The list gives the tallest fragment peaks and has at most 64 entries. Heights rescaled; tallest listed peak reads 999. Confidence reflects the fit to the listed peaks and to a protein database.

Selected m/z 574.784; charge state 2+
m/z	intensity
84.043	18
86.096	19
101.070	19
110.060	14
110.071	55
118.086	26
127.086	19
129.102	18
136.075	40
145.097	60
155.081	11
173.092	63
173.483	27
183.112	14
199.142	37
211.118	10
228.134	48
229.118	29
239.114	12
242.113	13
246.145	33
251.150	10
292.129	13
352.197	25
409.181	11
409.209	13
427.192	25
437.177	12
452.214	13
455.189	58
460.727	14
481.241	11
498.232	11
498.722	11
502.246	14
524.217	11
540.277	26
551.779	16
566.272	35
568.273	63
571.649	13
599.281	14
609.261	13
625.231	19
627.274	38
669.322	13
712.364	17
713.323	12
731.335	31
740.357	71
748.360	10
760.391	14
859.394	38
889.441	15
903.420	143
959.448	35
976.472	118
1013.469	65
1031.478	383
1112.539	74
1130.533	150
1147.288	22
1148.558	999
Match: ATSETHIYQV, probability 99%
PTMs: none
Elemental formula: C50H77N13O18
Theoretical neutral mass: 1147.5510 Da
Bonds covered: 7 of 9
Protein: Cleavage and polyadenylation specificity factor subunit 2 (CPSF2, Q9P2I0)
Taxon: Homo sapiens
Precursor neutral mass: 1147.553 Da
Order not fixed by the main ion series: A1-T2, T5-H6
Identified fragments:
118.086	y1
246.145	y2
409.209	y3
760.391	y6
889.441	y7
976.472	y8
173.092	b2
627.274	b6
740.357	b7
903.420	b8
452.214	b8²⁺
1031.478	b9
228.134	y2-H2O
229.118	y2-NH3
959.448	y8-NH3
155.081	b2-H2O
242.113	b3-H2O
609.261	b6-H2O
1013.469	b9-H2O
145.097	a2
599.281	a6
712.364	a7
566.272	parent-NH3²⁺
1148.558	parent
352.197	int THI
455.189	int SETH
481.241	int ETHI
84.043	Imm-E-H2O
86.096	Imm-L/I
101.070	Imm-Q
110.071	Imm-H
136.075	Imm-Y

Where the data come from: The analysed material came from Homo sapiens. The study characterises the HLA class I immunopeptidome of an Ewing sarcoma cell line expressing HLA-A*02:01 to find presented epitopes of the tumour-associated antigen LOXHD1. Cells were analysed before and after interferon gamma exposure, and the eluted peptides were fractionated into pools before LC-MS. Take into account that no protease digestion was applied to these peptides. Instrument | Orbitrap Fusion.